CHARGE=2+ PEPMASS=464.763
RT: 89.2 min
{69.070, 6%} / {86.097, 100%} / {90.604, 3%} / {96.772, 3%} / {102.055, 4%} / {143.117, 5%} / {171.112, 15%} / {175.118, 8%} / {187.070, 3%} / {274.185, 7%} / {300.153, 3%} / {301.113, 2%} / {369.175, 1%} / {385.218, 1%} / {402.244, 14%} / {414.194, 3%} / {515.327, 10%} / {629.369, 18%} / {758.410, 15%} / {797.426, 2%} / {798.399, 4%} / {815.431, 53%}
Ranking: {"IGENIQVR": "65%", "LGENIQVR": "35%"}
Leucine and isoleucine cannot be told apart here.
Assignments under the best match:
- imm(L/I), 86.097
- imm(E), 102.055
- a2, 143.117
- b2, 171.112
- y1, 175.118
- int GE, 187.070
- y2, 274.185
- b3, 300.153
- int GEN, 301.113
- y3-NH3, 385.218
- y3, 402.244
- b4, 414.194
- y4, 515.327
- y5, 629.369
- y6, 758.410
- y7-H2O, 797.426
- y7-NH3, 798.399
- y7, 815.431

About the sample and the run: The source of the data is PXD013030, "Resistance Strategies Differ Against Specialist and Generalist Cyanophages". Sample conditions: organism: Synechococcus; treatment: cyanophage infection. The protease used was trypsin. Fragmentation by HCD; spectra measured on Q Exactive.